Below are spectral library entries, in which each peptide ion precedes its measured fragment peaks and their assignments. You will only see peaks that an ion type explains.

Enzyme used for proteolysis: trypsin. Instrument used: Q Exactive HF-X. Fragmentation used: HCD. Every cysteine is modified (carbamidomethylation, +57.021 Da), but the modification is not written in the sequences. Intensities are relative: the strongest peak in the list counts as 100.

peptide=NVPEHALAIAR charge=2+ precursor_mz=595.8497
102.0568 | 11 <E immonium>,
110.0732 | 12 <H immonium>,
175.1217 | 19 <y1>,
186.1265 | 72 <a2>,
214.1215 | 15 <b2>,
326.1767 | 28 <VPE internal>,
376.2375 | 43 <y7(2+)>,
489.2871 | 100 <y9(2+)>,
543.3687 | 11 <y5>,
614.4084 | 20 <y6>,
751.4669 | 20 <y7>,
880.5043 | 7 <y8>,
977.5689 | 66 <y9>
Probability: 90%

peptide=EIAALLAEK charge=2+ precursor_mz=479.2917
102.0568 | 18 <a1>,
115.0885 | 11 <AA-28 internal>,
129.1042 | 22 <y1-18>,
130.0883 | 14 <y1-17>,
143.0838 | 13 <AA internal>,
147.1149 | 31 <y1>,
157.1359 | 20 <IA-28 internal>,
185.1311 | 19 <IA internal>,
199.1836 | 6 <LL-28 internal>,
215.1421 | 100 <a2>,
225.1266 | 14 <b2-18>,
227.1779 | 6 <LL internal>,
243.1372 | 25 <b2>,
256.1688 | 18 <IAA internal>,
258.1489 | 15 <y2-18>,
276.1593 | 18 <y2>,
296.1649 | 42 <b3-18>,
298.2167 | 9 <ALL internal>,
314.1771 | 6 <b3>,
347.1973 | 38 <y3>,
367.2014 | 24 <b4-18>,
369.2549 | 10 <IAAL internal>,
460.2827 | 44 <y4>,
573.3693 | 46 <y5>,
644.4074 | 41 <y6>,
715.4451 | 72 <y7>
Probability: 99%

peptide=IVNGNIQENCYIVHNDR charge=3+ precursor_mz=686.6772
136.0777 | 10 <Y immonium>,
172.0742 | 12 <NG internal>,
175.1217 | 28 <y1>,
185.1677 | 100 <a2>,
213.1630 | 38 <b2>,
214.1221 | 10 <VN internal>,
286.1186 | 18 <NGN internal>,
327.2076 | 31 <b3>,
399.2044 | 10 <NGNI internal>,
404.1947 | 18 <y3>,
541.2555 | 47 <y4>,
640.3260 | 37 <y5>,
660.3041 | 9 <y10(2+)>,
715.3242 | 6 <y11-18(2+)>,
715.8232 | 17 <y11-17(2+)>,
724.3344 | 13 <y11(2+)>,
753.4139 | 14 <y6>,
780.8751 | 9 <y12(2+)>,
866.4086 | 13 <y14(2+)>,
914.9194 | 11 <y15-17(2+)>,
916.4778 | 9 <y7>,
923.4332 | 22 <y15(2+)>,
1076.5116 | 8 <y8>,
1190.5529 | 11 <y9>,
1319.5959 | 12 <y10>,
1447.6688 | 7 <y11>
Probability: 99%

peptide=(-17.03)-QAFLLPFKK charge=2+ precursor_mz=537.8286
120.0826 | 52 <F immonium>,
129.1042 | 21 <y1-18>,
130.0884 | 7 <y1-17>,
147.1149 | 12 <y1>,
155.0843 | 4 <a2>,
183.0788 | 3 <b2>,
183.1514 | 2 <LP-28 internal>,
199.1835 | 6 <LL-28 internal>,
211.1467 | 3 <LP internal>,
217.1368 | 6 <PF-28 internal>,
227.1786 | 3 <LL internal>,
233.1686 | 8 <FL-28 internal>,
245.1322 | 10 <PF internal>,
257.1996 | 4 <y2-18>,
261.1639 | 5 <FL internal>,
275.2106 | 15 <y2>,
276.1744 | 6 <FK internal>,
302.1541 | 5 <a3>,
330.1494 | 22 <b3>,
373.2271 | 17 <PFK internal>,
415.2394 | 32 <a4>,
422.2828 | 7 <y3>,
443.2347 | 33 <b4>,
446.7914 | 6 <y7(2+)>,
486.3150 | 4 <LPFK internal>,
519.3363 | 100 <y4>,
556.3217 | 3 <b5>,
632.4213 | 40 <y5>,
745.5060 | 12 <y6>,
892.5811 | 2 <y7>
Probability: 99%

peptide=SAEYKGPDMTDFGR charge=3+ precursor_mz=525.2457
102.0568 | 8 <E immonium>,
104.0547 | 16 <M immonium>,
120.0827 | 16 <F immonium>,
131.0835 | 100 <a2>,
136.0777 | 14 <Y immonium>,
155.0843 | 3 <GP internal>,
158.0948 | 3 <y1-17>,
159.0788 | 44 <b2>,
173.0947 | 5 <AE-28 internal>,
175.1219 | 7 <y1>,
201.0908 | 5 <AE internal>,
217.0844 | 4 <TD internal>,
232.1437 | 8 <y2>,
270.1114 | 4 <b3-18>,
288.1226 | 6 <b3>,
292.1693 | 14 <YK internal>,
379.2140 | 41 <y3>,
398.2078 | 4 <KGPD internal>,
478.2357 | 5 <EYKG internal>,
494.2428 | 26 <y4>,
553.2625 | 3 <y10-18(2+)>,
561.2749 | 4 <b5-18>,
562.2714 | 26 <y10(2+)>,
595.2917 | 24 <y5>,
643.8046 | 13 <y11(2+)>,
699.3206 | 20 <y12-18(2+)>,
708.3246 | 12 <y12(2+)>,
726.3326 | 14 <y6>,
743.8448 | 5 <y13(2+)>,
841.3621 | 5 <y7>,
848.3888 | 6 <b8>,
938.4169 | 16 <y8>,
977.4198 | 3 <y9-18>,
995.4388 | 54 <y9>,
1123.5380 | 4 <y10>
Probability: 99%